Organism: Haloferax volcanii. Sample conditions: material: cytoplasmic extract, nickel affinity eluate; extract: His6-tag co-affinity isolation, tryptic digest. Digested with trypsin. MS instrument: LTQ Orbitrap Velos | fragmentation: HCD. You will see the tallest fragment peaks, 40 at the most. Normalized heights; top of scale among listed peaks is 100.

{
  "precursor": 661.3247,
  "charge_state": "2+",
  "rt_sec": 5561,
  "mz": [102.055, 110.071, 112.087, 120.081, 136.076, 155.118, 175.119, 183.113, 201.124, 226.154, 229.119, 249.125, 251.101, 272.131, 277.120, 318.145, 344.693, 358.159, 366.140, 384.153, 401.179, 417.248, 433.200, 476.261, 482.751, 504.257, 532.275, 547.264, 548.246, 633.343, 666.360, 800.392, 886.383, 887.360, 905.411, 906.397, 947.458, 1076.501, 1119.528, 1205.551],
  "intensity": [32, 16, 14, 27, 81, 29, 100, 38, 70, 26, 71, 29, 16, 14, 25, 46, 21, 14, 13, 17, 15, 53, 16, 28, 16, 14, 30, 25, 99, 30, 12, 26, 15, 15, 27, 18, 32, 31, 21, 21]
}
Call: VEEFERDLER
Certainty: almost certain, 99%
Modifications: none | Theoretical neutral mass: 1320.6310 Da | Bonds covered: 6 of 9 | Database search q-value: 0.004 | Neutral mass: 1320.635 Da | Specificity: one end was not made by the enzyme | Stretches of unproven order: V1-E2, F4-E5, L8-E9
Fragment ions: 102.055 -> Imm-E, 112.087 -> Imm-R-NH3, 120.081 -> Imm-F, 175.119 -> y1, 201.124 -> a2, 229.119 -> b2, 249.125 -> internal-EF-CO, 277.120 -> internal-EF, 344.693 -> y5²⁺, 358.159 -> b3, 401.179 -> internal-ERD, 417.248 -> y3, 482.751 -> y7²⁺, 532.275 -> y4, 547.264 -> y8²⁺, 548.246 -> internal-FERD, 800.392 -> y6-NH3, 905.411 -> b7, 947.458 -> y7-NH3, 1076.501 -> y8-NH3, 1205.551 -> y9-NH3